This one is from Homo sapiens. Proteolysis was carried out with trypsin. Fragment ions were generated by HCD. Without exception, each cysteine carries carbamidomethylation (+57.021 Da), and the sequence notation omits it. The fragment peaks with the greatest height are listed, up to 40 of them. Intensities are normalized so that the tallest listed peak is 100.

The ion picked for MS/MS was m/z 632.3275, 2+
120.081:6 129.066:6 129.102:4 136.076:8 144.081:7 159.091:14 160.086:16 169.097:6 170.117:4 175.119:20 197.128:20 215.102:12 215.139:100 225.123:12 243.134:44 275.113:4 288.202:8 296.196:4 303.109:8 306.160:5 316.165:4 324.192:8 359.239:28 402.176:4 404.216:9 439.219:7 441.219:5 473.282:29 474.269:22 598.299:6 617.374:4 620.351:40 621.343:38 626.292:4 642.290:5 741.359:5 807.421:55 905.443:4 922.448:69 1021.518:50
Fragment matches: y1 +R 175.119 | y2 +L 288.202 | y3 +A 359.239 | y4 +N(+0.98) 474.269 | y5 +F 621.343 | y6 +W 807.421 | y6 2+ 404.216 | y7 +D 922.448 | y8 +V 1021.518 | b2 +EI 243.134 | b2-H2O 225.123 | b3-H2O 324.192 | b4-H2O 439.219 | a2 215.139 | int. VD 215.102 | immonium F 120.081 | immonium W 159.091
Rank 1: EIVDWFN(+0.98)ALR [highly likely, 90%]
PTMs: deamidation on N7; Formula: C59H86N14O17; Monoisotopic mass: 1262.6295 Da; Mass error: +8.6 ppm; Share of listed intensity explained: 71%; Bonds covered: 8 of 9